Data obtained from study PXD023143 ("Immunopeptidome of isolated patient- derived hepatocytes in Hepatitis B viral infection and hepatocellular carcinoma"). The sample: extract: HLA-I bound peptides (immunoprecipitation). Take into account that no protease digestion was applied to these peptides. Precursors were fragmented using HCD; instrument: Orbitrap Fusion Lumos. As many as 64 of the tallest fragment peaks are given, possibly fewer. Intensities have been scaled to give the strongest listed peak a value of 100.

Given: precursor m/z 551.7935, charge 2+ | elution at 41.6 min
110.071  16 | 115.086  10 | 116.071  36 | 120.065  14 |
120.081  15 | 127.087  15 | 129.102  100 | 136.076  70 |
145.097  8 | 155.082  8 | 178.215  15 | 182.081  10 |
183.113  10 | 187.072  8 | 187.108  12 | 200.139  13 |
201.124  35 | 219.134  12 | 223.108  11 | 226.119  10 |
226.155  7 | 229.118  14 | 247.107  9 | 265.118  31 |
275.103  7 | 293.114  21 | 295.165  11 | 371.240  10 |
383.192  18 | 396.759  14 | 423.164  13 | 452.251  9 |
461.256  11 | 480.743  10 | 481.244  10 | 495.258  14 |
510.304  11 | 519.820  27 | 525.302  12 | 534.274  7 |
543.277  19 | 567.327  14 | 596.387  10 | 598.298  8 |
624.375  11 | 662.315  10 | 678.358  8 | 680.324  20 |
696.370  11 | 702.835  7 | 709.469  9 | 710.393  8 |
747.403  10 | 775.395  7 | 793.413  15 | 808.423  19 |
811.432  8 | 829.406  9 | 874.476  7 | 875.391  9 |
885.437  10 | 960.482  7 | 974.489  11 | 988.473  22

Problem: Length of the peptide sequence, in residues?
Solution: Length: 9 residues.

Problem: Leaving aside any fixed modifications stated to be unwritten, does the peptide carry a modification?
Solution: None.

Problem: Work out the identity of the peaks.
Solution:
136.076: immonium Y
182.081: y1
183.113: b2-NH3
200.139: b2
295.165: y2
452.251: b8-H2O^2
461.256: b8^2
543.277: p-NH3^2
662.315: b6-H2O
680.324: b6
808.423: b7
885.437: y7-H2O
974.489: y8

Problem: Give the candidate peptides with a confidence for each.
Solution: KATDTYKLY
Chance of being right: 0.99
Also possible: nothing close

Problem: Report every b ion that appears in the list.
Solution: b2, b6, b7 and b8.

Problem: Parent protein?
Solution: F-BAR domain only protein 2 (FCHO2, Q0JRZ9), residues 172 to 180.

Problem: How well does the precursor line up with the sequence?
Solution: The calculated m/z comes out at 551.7926, for an error of +1.7 ppm.

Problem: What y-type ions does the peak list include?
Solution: y1, y2 and y8.